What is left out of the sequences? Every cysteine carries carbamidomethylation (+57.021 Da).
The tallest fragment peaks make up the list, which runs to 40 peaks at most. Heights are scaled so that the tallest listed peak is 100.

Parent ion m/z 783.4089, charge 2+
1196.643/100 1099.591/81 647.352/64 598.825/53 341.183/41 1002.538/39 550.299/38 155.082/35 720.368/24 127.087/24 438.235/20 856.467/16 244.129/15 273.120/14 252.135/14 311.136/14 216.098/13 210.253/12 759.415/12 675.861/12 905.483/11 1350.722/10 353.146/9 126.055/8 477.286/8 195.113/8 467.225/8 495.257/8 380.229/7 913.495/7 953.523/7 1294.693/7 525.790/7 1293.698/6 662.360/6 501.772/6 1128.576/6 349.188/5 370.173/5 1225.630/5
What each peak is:
244.129 → y2+
341.183 → y3+
438.235 → y4+
495.257 → y5+
720.368 → y7+
905.483 → y9+
1002.538 → y10+
501.772 → y10++
1099.591 → y11+
550.299 → y11++
1196.643 → y12+
598.825 → y12++
1293.698 → y13+
647.352 → y13++
1350.722 → y14+
675.861 → y14++
216.098 → b2+
273.120 → b3+
370.173 → b4+
467.225 → b5+
1128.576 → b12+
1225.630 → b13+
353.146 → b4-NH3+
127.087 → int(GP-CO)
155.082 → int(GP)
195.113 → int(PP)
252.135 → int(GPP)
349.188 → int(GPPP)
380.229 → int(PPGK)
477.286 → int(PPPGK)
1294.693 → y13+ isotope
Matches:
1. SQGPPPPGKPQGPPPQ: 0.99
Formula: C70H108N20O21
Calculated monoisotopic mass: 1564.7998 Da
Matched intensity: 89%
Observed mass: 1564.803 Da
Order not fixed by the main ion series: S1-Q2, G8-K9, P10-Q11, P15-Q16

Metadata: The sample is from Homo sapiens. Experimental condition: material: stimulated saliva; extract: LysC and trypsin digest; method: nano-LC C18 reversed phase, Q Exactive HF, top12 DDA HCD. Ion dissociation was performed by HCD.